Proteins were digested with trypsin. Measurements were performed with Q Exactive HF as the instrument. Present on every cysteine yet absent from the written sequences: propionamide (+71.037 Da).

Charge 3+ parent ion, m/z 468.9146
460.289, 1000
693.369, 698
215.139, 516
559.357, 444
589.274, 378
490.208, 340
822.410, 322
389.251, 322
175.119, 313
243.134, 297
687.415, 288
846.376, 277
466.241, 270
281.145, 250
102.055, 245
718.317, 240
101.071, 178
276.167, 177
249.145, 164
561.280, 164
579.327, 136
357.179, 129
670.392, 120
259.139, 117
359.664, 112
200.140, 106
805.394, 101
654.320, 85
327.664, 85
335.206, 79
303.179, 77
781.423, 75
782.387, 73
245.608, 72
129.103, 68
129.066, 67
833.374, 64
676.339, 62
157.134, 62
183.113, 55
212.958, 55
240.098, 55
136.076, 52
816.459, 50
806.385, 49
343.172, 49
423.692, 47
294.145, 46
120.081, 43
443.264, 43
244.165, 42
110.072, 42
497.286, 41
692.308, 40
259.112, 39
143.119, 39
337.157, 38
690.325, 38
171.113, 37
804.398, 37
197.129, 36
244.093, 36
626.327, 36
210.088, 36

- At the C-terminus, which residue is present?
  R, arginine.

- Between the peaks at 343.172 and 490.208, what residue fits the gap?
  Taking the difference yields 147.036, in agreement with methionine (M) with oxidation, residue mass 147.035.

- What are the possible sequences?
  ARDM(ox)VEQVAITR (almost certain, 99%)

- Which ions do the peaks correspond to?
  101.071: immonium Q, 102.055: immonium E, 143.119: VA-CO internal, 171.113: VA internal, 175.119: y1, 197.129: IT-H2O internal, 215.139: IT internal, 245.608: b4^2, 259.139: y2-NH3, 276.167: y2, 335.206: y6-H2O^2, 343.172: b3, 359.664: b6^2, 389.251: y3, 423.692: b7^2, 443.264: y4-NH3, 460.289: y4, 490.208: b4, 559.357: y5, 561.280: a5, 589.274: b5, 654.320: b6-CH4SO, 670.392: y6-NH3, 687.415: y6, 690.325: a6, 718.317: b6, 816.459: y7, 846.376: b7
Another precursor seems to contribute: IENIYQR/2 at m/z 468.25, with 243.134: b2, 303.179: y2, 357.179: b3, 466.241: y3, 579.327: y4, 693.369: y5, 822.410: y6